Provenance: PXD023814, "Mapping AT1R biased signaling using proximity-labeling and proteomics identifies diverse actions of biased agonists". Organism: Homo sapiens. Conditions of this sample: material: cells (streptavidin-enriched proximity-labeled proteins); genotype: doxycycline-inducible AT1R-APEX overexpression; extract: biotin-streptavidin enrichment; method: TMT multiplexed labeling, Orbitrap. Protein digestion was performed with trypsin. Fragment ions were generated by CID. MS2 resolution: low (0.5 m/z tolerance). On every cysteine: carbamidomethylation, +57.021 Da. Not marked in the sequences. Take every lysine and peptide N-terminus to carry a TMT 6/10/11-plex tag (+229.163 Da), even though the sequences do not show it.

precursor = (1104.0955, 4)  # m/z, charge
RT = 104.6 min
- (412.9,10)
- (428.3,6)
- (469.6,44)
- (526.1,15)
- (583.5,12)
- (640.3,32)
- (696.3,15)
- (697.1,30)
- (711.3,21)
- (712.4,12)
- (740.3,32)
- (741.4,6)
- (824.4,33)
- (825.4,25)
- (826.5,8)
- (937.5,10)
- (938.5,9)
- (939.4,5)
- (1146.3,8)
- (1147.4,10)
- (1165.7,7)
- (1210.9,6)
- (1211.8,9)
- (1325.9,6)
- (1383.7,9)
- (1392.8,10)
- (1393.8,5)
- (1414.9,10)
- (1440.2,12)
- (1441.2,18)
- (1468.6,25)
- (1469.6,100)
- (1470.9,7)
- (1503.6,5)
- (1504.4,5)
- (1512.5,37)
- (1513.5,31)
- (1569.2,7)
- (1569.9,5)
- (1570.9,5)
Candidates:
- VVSPVLILDLISGDDDLEAQEDVTLEHLPESVLQDVIR | 90%
PTMs: only the fixed ones | Chemical formula: C192[13C]4H323N46[15N]O67 | Precursor error: +2.5 ppm | Intensity explained: 30% | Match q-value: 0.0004 | Taxon: Homo sapiens | Measured neutral mass: 4412.353 Da | Order not fixed by the main ion series: V1-V2, S3-V5, L8-D9, G13-L17, A19-T24, L25-R38
Peak assignments: 412.9 = b6^2+ or y7-H2O^2+ | 428.3 = b2 | 583.5 = b9^2+ | 696.3 = b11^2+ | 711.3 = b5 | 712.4 = b5 isotope | 824.4 = b6 | 937.5 = b7 | 1146.3 = y20^2+ | 1147.4 = b9-H2O | 1165.7 = b9 | 1210.9 = y21^2+ | 1383.7 = b24^2+ | 1440.2 = b25^2+ or y25^2+ | 1468.6 = y26^2+